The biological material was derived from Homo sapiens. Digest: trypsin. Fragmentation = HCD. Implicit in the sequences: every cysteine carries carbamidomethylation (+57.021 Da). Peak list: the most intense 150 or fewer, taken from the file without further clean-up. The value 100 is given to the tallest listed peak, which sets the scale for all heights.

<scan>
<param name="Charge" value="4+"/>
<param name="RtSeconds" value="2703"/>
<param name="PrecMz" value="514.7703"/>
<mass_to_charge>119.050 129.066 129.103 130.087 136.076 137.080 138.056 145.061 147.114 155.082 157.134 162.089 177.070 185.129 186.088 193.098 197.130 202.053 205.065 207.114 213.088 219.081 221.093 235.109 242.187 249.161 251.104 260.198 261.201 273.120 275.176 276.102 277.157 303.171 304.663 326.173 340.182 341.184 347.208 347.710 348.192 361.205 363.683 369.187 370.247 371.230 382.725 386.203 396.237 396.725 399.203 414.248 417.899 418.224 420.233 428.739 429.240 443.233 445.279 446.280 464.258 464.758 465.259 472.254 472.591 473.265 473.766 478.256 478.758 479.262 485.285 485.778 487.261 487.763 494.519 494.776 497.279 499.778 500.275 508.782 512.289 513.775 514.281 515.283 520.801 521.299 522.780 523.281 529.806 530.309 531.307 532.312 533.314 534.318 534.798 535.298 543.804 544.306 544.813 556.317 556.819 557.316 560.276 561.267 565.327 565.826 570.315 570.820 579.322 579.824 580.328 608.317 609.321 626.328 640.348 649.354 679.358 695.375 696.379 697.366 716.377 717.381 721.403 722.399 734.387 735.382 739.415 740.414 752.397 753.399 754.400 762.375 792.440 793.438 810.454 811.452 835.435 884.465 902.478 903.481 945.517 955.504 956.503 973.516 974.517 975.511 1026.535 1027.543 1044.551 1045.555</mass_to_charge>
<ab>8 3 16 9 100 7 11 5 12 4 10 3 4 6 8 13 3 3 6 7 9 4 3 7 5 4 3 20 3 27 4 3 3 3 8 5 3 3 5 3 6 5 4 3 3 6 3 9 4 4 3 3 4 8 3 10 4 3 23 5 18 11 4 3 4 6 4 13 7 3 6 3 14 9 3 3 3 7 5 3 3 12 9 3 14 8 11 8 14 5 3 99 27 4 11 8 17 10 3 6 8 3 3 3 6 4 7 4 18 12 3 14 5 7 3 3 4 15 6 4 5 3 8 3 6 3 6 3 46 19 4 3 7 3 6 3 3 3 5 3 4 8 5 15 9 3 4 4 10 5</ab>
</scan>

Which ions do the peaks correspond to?
147.11 is y1, 260.20 is y2, 445.28 is y4, 532.31 is y5, 695.38 is y6, 348.19 is y6(2+), 752.40 is y7, 414.25 is b3, 626.33 is b5, 739.42 is b6, 902.48 is b7, 973.52 is b8, 487.26 is b8(2+), 543.80 is b9(2+), 579.32 is b10(2+), 129.10 is y1-H2O, 130.09 is y1-NH3, 242.19 is y2-H2O, 370.25 is y3-H2O, 371.23 is y3-NH3, 734.39 is y7-H2O, 835.44 is y8-CH4SO, 396.24 is b3-H2O, 608.32 is b5-H2O, 304.66 is b5-H2O(2+), 721.40 is b6-H2O, 361.21 is b6-H2O(2+), 884.47 is b7-H2O, 443.23 is b7-NH3(2+), 955.50 is b8-H2O, 478.26 is b8-H2O(2+), 534.80 is b9-H2O(2+), 570.32 is b10-H2O(2+), 945.52 is a8, 145.06 is int SG, 157.13 is int AL-CO, 177.07 is int M[+15.9949]G-CO, 185.13 is int AL, 186.09 is int GQ, 193.10 is int GY-CO, 205.07 is int M[+15.9949]G, 207.11 is int YA-CO, 213.09 is int PD, 219.08 is int AM[+15.9949], 221.09 is int GY, 235.11 is int YA, 249.16 is int LY-CO, 251.10 is int YS, 273.12 is int SGQ, 276.10 is int AM[+15.9949]G, 277.16 is int LY, 326.17 is int PDL, 369.19 is int RPD, 386.20 is int SGQL, 560.28 is int PDLYA, 136.08 is imm Y, 137.08 is imm Y iso1, 261.20 is y2 iso1, 446.28 is y4 iso1, 478.76 is b8-H2O(2+) iso1, 479.26 is b8-H2O(2+) iso2, 487.76 is b8(2+) iso1, 533.31 is y5 iso1, 534.32 is y5 iso2, 535.30 is b9-H2O(2+) iso1, 544.31 is b9(2+) iso1, 544.81 is b9(2+) iso2, 570.82 is b10-H2O(2+) iso1, 579.82 is b10(2+) iso1, 580.33 is b10(2+) iso2, 609.32 is b5-H2O iso1, 696.38 is y6 iso1, 740.41 is b6 iso1, 753.40 is y7 iso1, 754.40 is y7 iso2, 903.48 is b7 iso1, 956.50 is b8-H2O iso1, 974.52 is b8 iso1

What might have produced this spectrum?
EKRPDLYALAM[+15.9949]GYSGQLK (near certain)

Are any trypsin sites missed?
It contains 1, located after K2.

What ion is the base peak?
That's imm Y at m/z 136.076, in other words the immonium ion of tyrosine.

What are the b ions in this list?
b3, b5, b6, b7, b8, b9 and b10.